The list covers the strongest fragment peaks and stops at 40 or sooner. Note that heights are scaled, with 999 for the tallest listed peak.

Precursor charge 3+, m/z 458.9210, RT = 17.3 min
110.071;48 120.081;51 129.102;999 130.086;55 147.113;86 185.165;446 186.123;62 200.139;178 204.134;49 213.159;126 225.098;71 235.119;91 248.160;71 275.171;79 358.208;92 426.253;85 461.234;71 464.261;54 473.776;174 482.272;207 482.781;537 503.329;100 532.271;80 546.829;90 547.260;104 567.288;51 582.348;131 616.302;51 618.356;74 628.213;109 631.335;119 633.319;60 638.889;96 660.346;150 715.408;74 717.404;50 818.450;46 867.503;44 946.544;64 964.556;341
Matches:
#1 IFRQDPDTVRK: fairly confident
Mass error: -0.3 ppm
Matched intensity: 33%
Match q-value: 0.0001
Order taken from the database: F2-D5, T8-R10
Fragment annotation:
m/z 147.113: y1
m/z 503.329: y4
m/z 618.356: y5
m/z 715.408: y6
m/z 358.208: y6^2
m/z 631.335: y10^2
m/z 660.346: b5
m/z 129.102: y1-H2O
m/z 130.086: y1-NH3
m/z 120.081: Imm-F
Further peaks fit a co-eluting peptide: SHGC(+57.02)GELTAADAGK (3+), giving y2 204.134, b2 225.098, y3 275.171, y5 461.234, y6 532.271, b6 628.213, y7 633.319

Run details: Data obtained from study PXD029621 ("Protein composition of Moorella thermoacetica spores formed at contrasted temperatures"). Source organism: Moorella thermoacetica ATCC 39073. Conditions of this sample: strain: ATCC 39073; material: spores; treatment: sporulation at 55 °C; medium: meat liver agar; extract: total spore protein extract. Protein cleavage by trypsin. Mass spectrometer: Exactive Plus. Fragmentation method: HCD.